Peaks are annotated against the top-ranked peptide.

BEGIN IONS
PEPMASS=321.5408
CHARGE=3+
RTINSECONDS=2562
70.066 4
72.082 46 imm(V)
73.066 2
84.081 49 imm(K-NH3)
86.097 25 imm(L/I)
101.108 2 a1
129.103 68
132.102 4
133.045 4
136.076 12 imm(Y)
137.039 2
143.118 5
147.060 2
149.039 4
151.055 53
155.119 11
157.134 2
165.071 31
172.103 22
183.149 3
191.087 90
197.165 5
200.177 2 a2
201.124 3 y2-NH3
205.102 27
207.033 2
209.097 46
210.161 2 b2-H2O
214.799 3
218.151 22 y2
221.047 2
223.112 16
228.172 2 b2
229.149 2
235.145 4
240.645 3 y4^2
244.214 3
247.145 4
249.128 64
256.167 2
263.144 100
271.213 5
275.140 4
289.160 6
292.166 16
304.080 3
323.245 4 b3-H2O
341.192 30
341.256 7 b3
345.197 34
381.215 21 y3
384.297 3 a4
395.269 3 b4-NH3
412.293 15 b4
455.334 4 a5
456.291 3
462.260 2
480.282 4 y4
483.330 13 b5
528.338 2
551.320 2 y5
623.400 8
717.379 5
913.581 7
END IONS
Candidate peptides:
#1 KVLAAVYKA [secure, 99%]
Modified residues: none | Formula: C46H79N11O11 | Theoretical neutral mass: 961.5961 Da | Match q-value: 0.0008 | Order taken from the database: K1-V2, K8-A9

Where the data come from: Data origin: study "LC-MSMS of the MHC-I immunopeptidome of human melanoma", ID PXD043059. Taxonomy: Homo sapiens. Recorded for this sample: extract: MHC class I immunoprecipitated peptides. No protease was used to prepare these peptides. MS/MS acquired on orbitrap.